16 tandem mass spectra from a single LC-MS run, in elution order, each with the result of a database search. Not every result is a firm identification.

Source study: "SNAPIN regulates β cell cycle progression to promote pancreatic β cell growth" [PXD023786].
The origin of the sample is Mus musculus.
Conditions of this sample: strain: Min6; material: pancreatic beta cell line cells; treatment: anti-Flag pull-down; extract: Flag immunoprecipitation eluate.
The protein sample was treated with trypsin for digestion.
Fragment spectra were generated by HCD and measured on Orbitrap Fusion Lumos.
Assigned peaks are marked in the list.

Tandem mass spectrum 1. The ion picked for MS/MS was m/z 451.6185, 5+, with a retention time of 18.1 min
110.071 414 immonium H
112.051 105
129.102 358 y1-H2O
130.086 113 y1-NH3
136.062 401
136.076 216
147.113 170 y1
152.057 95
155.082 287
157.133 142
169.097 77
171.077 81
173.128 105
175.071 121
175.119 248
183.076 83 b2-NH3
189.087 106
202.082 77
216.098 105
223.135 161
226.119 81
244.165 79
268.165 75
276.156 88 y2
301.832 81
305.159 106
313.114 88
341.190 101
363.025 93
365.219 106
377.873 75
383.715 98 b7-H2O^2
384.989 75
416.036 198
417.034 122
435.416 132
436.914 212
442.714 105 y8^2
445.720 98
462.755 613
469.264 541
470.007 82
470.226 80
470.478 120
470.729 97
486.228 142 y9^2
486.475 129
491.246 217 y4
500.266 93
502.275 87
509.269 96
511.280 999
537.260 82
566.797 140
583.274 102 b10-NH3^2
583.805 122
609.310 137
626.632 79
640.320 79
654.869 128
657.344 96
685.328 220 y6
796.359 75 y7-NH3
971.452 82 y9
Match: QAISIRDHM(+15.99)NTSAQGHSQEK
ID confidence: 90%
Alternative assignments: none close
Formula: C90H148N32O34S | Calculated mass: 2253.0556 Da | Precursor error: +0.2 ppm | Explained intensity: 22% | Backbone bonds with an ion: 6 of 19 | Stretches of unproven order: Q1-T11, A13-Q14, G15-H16, S17-Q18

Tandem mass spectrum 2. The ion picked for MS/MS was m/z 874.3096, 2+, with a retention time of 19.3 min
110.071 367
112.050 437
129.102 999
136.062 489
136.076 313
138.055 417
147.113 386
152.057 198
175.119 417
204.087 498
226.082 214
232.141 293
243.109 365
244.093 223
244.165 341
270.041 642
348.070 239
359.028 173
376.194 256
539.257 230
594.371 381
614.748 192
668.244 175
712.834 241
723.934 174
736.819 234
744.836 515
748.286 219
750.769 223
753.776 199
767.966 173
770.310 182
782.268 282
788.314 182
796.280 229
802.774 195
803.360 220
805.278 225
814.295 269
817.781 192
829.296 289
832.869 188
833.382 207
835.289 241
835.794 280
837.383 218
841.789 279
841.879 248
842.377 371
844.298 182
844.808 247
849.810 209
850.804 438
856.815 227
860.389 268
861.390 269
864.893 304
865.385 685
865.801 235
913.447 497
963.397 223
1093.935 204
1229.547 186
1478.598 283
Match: no confident match

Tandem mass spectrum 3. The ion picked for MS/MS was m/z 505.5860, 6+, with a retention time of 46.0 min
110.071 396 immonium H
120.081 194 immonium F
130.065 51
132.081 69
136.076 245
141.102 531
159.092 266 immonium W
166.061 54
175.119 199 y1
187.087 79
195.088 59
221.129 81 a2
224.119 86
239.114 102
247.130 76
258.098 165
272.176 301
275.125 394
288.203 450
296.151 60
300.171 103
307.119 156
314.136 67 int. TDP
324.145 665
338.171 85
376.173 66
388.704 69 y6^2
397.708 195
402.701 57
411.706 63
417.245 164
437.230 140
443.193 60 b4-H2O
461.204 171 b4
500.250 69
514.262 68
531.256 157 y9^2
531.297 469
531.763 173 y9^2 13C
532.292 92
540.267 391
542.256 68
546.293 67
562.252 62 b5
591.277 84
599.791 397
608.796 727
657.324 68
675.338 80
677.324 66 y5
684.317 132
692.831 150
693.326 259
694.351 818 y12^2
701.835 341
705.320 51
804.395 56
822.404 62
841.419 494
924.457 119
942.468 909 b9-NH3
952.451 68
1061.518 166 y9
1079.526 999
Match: FTDPTGNILFEHPATPTQDGLVC(+57.02)GVWR
ID confidence: 25%
Alternative assignments: none close

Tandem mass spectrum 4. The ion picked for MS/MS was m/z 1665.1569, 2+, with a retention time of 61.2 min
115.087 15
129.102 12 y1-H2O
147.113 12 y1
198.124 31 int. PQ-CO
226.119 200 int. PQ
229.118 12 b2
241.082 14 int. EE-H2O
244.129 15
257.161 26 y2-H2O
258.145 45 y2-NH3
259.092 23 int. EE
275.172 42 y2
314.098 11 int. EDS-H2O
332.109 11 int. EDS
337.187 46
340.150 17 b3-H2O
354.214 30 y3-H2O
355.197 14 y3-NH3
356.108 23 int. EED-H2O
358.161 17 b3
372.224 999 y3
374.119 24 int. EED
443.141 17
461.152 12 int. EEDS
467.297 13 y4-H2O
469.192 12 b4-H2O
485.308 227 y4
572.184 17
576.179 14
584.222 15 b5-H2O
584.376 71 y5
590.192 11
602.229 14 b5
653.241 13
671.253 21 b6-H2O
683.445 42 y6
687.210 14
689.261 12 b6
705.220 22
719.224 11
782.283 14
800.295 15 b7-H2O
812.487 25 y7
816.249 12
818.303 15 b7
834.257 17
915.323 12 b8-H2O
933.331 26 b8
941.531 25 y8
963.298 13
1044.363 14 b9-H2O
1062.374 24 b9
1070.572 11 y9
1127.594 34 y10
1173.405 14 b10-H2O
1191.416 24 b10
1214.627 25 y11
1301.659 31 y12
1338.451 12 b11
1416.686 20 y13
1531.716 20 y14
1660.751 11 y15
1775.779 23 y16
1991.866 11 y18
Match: EVEEDSEDEEM(+15.99)SEDEDDSSGEEEVVIPQK
ID confidence: 99%
Alternative assignments: none close
Formula: C131H201N31O68S | Calculated mass: 3328.2944 Da | Precursor error: +1.5 ppm | Explained intensity: 90% | Backbone bonds with an ion: 25 of 28 | Stretches of unproven order: E1-V2, E4-D5, S12-E13

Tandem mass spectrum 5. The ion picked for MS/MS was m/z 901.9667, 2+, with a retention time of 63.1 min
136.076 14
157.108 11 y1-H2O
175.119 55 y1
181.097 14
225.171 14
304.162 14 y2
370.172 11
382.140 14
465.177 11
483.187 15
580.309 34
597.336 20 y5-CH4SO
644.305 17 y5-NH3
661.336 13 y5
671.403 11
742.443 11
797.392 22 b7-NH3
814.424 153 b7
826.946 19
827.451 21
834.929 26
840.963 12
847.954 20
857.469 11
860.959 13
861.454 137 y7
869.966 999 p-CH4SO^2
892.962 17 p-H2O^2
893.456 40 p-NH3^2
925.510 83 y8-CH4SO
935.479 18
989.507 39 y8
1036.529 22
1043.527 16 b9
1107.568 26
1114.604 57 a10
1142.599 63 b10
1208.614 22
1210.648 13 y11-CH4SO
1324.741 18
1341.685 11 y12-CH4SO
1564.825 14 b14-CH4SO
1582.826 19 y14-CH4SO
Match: RIQMGIDQTVPLM(+15.99)ER
ID confidence: 90%
Alternative assignments: none close
Formula: C75H131N23O24S2 | Calculated mass: 1801.9179 Da | Precursor error: +0.5 ppm | Explained intensity: 83% | Backbone bonds with an ion: 6 of 14 | Stretches of unproven order: R1-D7, P11-M13

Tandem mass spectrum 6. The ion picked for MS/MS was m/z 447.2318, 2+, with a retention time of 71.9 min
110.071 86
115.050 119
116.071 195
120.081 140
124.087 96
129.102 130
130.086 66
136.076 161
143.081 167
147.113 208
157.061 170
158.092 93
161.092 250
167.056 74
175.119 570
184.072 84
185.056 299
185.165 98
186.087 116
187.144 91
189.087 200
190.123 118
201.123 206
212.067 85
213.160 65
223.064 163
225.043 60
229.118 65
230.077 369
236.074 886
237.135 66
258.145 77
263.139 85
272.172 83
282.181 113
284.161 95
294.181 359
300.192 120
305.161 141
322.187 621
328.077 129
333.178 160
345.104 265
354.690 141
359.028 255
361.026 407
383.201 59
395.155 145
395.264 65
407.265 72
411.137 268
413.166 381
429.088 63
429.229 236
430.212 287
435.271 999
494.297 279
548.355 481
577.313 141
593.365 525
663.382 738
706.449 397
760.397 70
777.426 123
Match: no confident match

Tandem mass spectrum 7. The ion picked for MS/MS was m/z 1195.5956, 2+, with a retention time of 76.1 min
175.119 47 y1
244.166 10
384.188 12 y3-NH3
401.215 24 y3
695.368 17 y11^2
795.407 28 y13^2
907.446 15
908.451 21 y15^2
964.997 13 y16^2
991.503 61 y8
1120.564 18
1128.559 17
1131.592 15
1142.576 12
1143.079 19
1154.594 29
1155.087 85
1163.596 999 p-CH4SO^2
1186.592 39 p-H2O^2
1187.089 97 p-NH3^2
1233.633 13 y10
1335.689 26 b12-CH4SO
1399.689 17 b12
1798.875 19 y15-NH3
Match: LNSM(+15.99)LPEAERLEPFSMKPER
ID confidence: 90%
Alternative assignments: none close
Formula: C103H168N28O33S2 | Calculated mass: 2389.1770 Da | Precursor error: -0.1 ppm | Explained intensity: 87% | Backbone bonds with an ion: 8 of 19 | Stretches of unproven order: L1-M4, P6-E7, A8-E9, L11-E12, P13-K17, P18-E19

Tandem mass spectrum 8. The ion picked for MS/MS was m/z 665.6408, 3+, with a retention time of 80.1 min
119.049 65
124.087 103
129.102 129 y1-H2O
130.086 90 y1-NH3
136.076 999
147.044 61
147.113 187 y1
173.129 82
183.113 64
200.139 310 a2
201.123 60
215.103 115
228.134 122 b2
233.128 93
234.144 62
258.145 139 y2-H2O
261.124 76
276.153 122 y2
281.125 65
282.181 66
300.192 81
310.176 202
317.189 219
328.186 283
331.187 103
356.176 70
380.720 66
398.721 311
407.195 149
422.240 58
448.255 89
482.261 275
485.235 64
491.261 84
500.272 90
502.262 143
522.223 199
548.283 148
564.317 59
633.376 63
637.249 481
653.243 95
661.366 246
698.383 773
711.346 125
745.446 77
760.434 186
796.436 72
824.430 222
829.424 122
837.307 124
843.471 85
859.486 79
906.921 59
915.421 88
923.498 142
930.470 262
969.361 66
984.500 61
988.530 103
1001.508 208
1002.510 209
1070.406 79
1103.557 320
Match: NLDPEQMSQVLDAMFEK
ID confidence: 20%
Alternative assignments: M(+15.99)DIEAYFERIGYQSTR [10%]
Different peptides fit this precursor.

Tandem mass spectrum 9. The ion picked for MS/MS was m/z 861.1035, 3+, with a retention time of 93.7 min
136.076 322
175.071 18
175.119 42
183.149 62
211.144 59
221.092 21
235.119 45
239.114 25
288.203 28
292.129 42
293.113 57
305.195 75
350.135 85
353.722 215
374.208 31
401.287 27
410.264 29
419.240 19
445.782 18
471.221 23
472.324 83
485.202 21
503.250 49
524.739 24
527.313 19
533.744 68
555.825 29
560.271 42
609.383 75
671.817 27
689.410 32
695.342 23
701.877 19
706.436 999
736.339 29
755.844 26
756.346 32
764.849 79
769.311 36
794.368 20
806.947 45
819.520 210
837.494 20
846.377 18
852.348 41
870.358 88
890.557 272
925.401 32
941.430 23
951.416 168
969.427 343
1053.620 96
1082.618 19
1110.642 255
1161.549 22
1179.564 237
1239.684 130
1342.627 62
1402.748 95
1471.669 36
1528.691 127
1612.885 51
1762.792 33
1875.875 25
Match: unidentified

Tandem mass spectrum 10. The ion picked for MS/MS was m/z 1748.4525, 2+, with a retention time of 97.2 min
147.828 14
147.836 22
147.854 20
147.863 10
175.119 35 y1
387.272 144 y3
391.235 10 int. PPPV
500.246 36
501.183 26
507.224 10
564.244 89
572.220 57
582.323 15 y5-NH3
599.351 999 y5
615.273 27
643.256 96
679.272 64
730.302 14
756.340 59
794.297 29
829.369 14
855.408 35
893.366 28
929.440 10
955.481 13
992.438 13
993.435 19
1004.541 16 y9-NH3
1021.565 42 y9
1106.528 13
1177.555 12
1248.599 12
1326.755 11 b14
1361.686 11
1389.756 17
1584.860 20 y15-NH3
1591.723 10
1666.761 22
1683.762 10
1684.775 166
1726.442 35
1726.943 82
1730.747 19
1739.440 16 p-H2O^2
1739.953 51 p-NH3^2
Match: LSGAPPPVPPASVRPC(+57.02)LTPAPTPTIPPIDPDVLR
ID confidence: 60%
Alternative assignments: none close

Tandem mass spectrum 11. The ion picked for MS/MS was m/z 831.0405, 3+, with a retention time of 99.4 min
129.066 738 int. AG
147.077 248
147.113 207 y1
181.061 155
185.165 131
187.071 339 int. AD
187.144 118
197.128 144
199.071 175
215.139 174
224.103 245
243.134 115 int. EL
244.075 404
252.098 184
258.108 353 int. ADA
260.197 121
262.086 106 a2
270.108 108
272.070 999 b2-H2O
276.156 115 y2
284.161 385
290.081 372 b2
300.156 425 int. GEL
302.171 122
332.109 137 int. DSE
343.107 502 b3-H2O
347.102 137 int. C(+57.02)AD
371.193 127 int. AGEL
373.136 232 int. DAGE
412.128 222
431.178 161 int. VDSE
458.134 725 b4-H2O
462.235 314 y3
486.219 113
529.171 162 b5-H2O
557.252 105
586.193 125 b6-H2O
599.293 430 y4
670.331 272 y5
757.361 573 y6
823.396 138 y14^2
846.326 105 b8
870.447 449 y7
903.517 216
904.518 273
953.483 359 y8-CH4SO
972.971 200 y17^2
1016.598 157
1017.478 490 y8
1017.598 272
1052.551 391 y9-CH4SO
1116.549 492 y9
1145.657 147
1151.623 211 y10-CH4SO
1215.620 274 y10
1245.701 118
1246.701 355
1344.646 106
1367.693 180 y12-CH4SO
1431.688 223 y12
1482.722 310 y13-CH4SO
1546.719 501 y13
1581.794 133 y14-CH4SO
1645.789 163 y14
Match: EC(+57.02)ADAGELVDSEVVM(+15.99)LSAHWEK
ID confidence: 99%
Alternative assignments: none close
Formula: C105H163N27O39S2 | Calculated mass: 2490.1043 Da | Precursor error: -1.9 ppm | Explained intensity: 72% | Backbone bonds with an ion: 15 of 21 | Stretches of unproven order: E1-C2, A3-A5, G6-L8, S11-E12
Probable second peptide in the scan: ITSLTQLTDNLTVLK (2+, m/z 830.48): 215.139 (b2), 260.197 (y2), 302.171 (b3), 903.517 (y8), 1016.598 (y9), 1245.701 (y11)

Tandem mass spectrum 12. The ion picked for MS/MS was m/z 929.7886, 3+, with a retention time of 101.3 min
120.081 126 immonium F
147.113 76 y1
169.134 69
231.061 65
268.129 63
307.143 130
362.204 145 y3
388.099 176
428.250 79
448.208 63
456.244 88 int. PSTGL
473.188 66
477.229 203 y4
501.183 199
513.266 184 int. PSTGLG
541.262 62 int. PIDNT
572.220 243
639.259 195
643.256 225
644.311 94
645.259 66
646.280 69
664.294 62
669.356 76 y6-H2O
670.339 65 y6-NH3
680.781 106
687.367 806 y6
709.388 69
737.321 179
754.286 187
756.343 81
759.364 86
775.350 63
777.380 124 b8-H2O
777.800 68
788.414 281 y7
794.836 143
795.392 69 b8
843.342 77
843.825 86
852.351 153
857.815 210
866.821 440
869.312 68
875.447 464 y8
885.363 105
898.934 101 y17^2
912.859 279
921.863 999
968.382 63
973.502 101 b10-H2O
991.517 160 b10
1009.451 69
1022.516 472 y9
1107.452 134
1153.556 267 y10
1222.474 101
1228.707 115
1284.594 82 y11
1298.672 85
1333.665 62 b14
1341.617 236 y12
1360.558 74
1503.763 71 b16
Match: ISASSTFTPVPSTGLGMMFSTPIDNTK
ID confidence: 99%
Alternative assignments: none close
Formula: C122H195N29O41S2 | Calculated mass: 2786.3507 Da | Precursor error: -2.4 ppm | Explained intensity: 42% | Backbone bonds with an ion: 13 of 26 | Stretches of unproven order: I1-T8, P9-V10, P11-G14, P22-I23, N25-T26

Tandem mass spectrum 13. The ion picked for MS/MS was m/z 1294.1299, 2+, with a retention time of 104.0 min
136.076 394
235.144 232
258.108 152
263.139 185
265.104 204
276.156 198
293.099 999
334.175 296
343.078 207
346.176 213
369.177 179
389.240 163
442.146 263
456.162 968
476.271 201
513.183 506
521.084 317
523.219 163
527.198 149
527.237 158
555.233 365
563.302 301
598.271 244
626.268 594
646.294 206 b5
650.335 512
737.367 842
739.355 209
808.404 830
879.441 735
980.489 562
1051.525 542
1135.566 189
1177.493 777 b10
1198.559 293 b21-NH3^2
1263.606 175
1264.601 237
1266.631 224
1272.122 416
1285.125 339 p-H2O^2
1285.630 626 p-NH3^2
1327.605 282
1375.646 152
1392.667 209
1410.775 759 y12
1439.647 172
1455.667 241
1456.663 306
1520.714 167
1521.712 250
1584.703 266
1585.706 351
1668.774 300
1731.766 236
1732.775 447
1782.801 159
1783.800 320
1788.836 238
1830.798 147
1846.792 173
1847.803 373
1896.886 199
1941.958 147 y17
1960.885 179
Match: TWSRDEVMGDNLLLSSVFQFSR
ID confidence: 60%
Alternative assignments: none close

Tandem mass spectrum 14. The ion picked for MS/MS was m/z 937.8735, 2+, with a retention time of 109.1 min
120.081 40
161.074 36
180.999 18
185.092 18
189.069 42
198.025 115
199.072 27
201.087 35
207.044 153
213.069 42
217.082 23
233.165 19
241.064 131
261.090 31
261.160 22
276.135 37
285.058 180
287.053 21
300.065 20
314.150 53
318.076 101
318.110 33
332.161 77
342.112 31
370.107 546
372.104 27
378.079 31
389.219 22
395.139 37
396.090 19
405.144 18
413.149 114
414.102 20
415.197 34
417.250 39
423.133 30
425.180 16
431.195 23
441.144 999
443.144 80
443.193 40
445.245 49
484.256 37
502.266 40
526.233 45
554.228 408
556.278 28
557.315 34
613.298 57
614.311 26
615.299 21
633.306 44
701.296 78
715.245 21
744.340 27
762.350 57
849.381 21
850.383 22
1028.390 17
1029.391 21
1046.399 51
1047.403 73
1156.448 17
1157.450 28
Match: no confident match

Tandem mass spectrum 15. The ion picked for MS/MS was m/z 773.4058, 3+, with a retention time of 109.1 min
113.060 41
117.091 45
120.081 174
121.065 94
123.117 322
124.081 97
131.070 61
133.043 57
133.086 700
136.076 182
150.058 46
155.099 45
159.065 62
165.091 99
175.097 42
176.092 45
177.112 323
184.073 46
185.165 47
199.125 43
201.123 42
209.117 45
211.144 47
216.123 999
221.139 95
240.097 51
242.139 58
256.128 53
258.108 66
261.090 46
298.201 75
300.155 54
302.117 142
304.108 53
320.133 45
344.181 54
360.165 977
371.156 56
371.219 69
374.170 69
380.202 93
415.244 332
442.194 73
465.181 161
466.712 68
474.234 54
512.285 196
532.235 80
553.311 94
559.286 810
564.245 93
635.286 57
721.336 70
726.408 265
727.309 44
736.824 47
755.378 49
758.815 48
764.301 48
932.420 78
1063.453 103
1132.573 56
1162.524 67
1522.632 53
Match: no reliable match

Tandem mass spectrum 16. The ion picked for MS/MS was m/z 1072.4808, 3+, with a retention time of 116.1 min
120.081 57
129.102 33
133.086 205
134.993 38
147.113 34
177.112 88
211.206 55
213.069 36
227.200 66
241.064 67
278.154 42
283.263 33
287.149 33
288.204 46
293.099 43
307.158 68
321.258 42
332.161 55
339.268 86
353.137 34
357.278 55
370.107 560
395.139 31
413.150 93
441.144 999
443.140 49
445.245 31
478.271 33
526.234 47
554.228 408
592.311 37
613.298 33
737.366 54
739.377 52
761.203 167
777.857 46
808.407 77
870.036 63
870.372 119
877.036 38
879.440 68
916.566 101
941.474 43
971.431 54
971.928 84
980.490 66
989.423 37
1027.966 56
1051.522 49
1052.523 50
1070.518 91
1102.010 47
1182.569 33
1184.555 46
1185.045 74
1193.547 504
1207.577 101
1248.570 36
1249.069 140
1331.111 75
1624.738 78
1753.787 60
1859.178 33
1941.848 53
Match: no reliable match